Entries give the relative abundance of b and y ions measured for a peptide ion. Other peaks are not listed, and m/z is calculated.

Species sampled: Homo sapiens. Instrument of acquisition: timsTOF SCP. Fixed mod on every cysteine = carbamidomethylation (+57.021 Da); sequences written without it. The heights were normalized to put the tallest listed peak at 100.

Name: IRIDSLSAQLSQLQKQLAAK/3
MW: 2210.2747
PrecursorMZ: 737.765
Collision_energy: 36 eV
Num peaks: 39
218.150 32 y2
270.192 51 b2
289.187 23 y3
329.716 59 y6++
383.277 55 b3
393.229 83 b7++
402.271 58 y4
428.748 59 b8++
492.777 37 b9++
498.303 15 b4
514.317 60 y9++
530.330 32 y5
549.319 27 b10++
557.833 100 y10++
585.336 32 b5
592.835 21 b11++
614.375 51 y11++
656.865 51 b12++
658.425 86 y6
678.404 17 y12++
698.420 45 b6
713.407 27 b13++
713.922 49 y13++
757.438 39 y14++
777.436 42 b14++
785.452 32 b7
786.483 53 y7
841.483 49 b15++
856.489 59 b8
857.497 19 y16++
899.567 54 y8
971.552 30 y18++
984.547 41 b9
1027.626 42 y9
1033.092 13 b19++
1097.631 15 b10
1114.658 13 y10
1184.663 30 b11
1227.742 14 y11

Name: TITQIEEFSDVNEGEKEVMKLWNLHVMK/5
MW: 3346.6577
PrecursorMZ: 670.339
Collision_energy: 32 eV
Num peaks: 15
215.139 42 b2
278.153 56 y2
316.187 56 b3
377.222 57 y3
444.245 100 b4
464.247 53 y7++
514.281 68 y4
557.329 68 b5
627.365 52 y5
686.372 48 b6
741.408 29 y6
815.415 51 b7
921.492 43 y15++
1040.571 11 y8
1168.666 10 y9

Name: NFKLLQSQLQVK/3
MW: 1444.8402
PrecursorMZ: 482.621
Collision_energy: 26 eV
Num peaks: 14
246.181 79 y2
262.119 63 b2
374.240 67 y3
416.240 60 b7++
487.324 65 y4
503.298 84 b4
592.872 63 y10++
615.382 57 y5
616.382 62 b5
650.375 33 b11++
666.406 100 y11++
702.414 74 y6
744.440 63 b6
830.473 11 y7

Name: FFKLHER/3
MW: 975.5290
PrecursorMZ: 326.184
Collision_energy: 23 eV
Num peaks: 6
277.656 64 y4++
304.162 38 y2
341.703 100 y5++
441.220 86 y3
554.305 67 y4
682.399 8 y5

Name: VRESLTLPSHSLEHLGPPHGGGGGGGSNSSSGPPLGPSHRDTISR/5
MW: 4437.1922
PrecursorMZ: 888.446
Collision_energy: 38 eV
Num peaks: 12
476.283 17 y4
560.809 91 b10++
563.292 66 y10++
585.336 65 b5
591.310 24 y5
604.325 63 b11++
619.834 100 y11++
686.383 39 b6
716.886 98 y13++
745.397 66 y14++
799.467 64 b7
850.460 43 b15++

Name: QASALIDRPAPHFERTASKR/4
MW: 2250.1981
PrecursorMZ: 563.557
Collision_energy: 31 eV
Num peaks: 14
287.135 23 b3
303.214 38 y2
359.720 42 y6++
461.283 34 y4
471.256 26 b5
497.775 48 y8++
562.331 21 y5
566.305 28 y9++
614.831 100 y10++
698.876 74 y12++
699.367 36 b7
767.394 43 b14++
847.474 24 y7
931.487 56 b17++

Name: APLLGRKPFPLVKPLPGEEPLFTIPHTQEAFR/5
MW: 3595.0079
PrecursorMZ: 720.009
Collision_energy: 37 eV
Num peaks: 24
282.181 24 b3
393.224 29 y3
395.265 31 b4
417.271 55 b8++
444.720 45 y7++
490.806 41 b9++
493.246 100 y8++
522.267 30 y4
549.788 42 y9++
600.312 52 y10++
608.388 6 b6
650.326 34 y5
673.846 33 y11++
709.456 39 b13++
730.388 30 y12++
736.483 31 b7
751.373 52 y6
778.915 27 y13++
863.051 43 b16++
888.432 42 y7
936.468 17 y16++
980.604 23 b9
985.485 44 y8
1098.569 26 y9

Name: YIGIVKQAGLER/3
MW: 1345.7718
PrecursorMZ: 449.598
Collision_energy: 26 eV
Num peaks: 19
277.155 26 b2
304.162 24 y2
334.176 13 b3
337.185 17 y6++
401.233 30 y7++
401.745 44 b7++
417.246 20 y3
450.767 39 y8++
474.267 66 y4
507.309 20 y9++
535.819 38 y10++
545.304 87 y5
546.329 17 b5
592.362 17 y11++
673.363 100 y6
801.458 37 y7
802.482 14 b7
900.526 15 y8
1013.610 11 y9

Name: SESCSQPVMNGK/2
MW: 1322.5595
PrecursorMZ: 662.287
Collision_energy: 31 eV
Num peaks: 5
449.218 97 y4
548.286 73 y5
645.339 100 y6
860.429 35 y8
1107.492 32 y10

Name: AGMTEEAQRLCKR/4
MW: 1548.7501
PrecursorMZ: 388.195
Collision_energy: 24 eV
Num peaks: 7
430.748 67 y6++
466.266 47 y7++
490.197 72 b5
530.788 44 y8++
576.329 37 y4
595.309 91 y9++
645.833 100 y10++

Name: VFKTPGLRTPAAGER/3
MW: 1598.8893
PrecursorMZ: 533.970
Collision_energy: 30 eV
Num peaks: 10
304.162 23 y2
432.220 32 y4
476.287 34 b4
503.257 52 y5
562.812 65 y11++
573.340 40 b5
613.336 66 y12++
620.364 57 b12++
677.383 100 y13++
750.918 53 y14++

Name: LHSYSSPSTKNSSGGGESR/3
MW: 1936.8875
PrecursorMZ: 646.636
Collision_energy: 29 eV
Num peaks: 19
251.150 87 b2
262.151 93 y2
368.665 48 y8++
489.734 60 y10++
501.246 72 b4
505.237 18 y5
562.258 38 y6
601.794 68 b11++
632.300 77 y13++
645.310 100 b12++
649.290 21 y7
675.310 48 b6
688.826 83 b13++
719.332 31 y15++
736.322 51 y8
800.864 55 y16++
844.380 48 y17++
850.365 47 y9
912.909 25 y18++